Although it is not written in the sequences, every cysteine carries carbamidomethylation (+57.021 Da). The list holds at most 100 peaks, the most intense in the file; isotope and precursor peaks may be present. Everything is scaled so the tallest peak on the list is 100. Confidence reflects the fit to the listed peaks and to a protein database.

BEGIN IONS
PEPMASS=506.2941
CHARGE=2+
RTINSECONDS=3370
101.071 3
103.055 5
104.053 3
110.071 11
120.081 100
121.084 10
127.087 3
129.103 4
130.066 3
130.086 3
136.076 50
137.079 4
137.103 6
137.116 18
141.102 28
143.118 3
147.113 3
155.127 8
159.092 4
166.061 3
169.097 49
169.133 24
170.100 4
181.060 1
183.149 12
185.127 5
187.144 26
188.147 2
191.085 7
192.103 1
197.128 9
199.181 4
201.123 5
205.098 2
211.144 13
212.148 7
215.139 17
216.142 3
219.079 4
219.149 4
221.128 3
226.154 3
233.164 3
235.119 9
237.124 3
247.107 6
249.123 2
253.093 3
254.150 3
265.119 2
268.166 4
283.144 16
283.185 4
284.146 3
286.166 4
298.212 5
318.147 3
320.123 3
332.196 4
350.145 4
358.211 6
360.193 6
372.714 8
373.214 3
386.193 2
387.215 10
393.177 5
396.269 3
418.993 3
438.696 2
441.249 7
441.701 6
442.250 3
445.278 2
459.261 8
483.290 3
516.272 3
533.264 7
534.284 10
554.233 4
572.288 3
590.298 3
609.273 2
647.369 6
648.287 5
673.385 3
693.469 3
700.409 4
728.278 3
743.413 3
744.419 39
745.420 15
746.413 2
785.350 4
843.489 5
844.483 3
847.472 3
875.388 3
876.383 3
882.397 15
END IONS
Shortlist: {"APVPLFTMK(+8.01)": "confident, 99%"}
Chemical formula: C42[13C]6H78N8[15N]2O11S
Calculated monoisotopic mass: 1010.5714 Da
Bonds covered: 7 of 8
Species: Homo sapiens
Precursor neutral mass: 1010.574 Da
Order not fixed by the main ion series: A1-P2
Peak labels:
immonium F	120.081
b2	169.097
y6	744.419
a2	141.102
y1-H2O	137.116
y6 iso1	745.420
y4	534.284
y3	387.215
immonium F iso1	121.084
internal-PLFT	459.261
y1	155.127
y6++	372.714
internal-PLF	358.211
y5	647.369
y7	843.489
b3	268.166
b2 iso1	170.100
y2	286.166
y6++ iso1	373.214
y4-H2O	516.272
immonium M	104.053
internal-PLFTM	590.298

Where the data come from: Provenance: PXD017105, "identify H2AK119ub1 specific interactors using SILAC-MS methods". Material from Homo sapiens was analysed. Experimental condition: strain: HEK293T; material: nuclear extract pull-down; extract: mononucleosome pull-down, in-gel digest; bait: H2AK119ub1 mononucleosome and unmodified H2A mononucleosome mixed. Enzyme: trypsin. The instrument was Q Exactive, and the fragmentation method was HCD.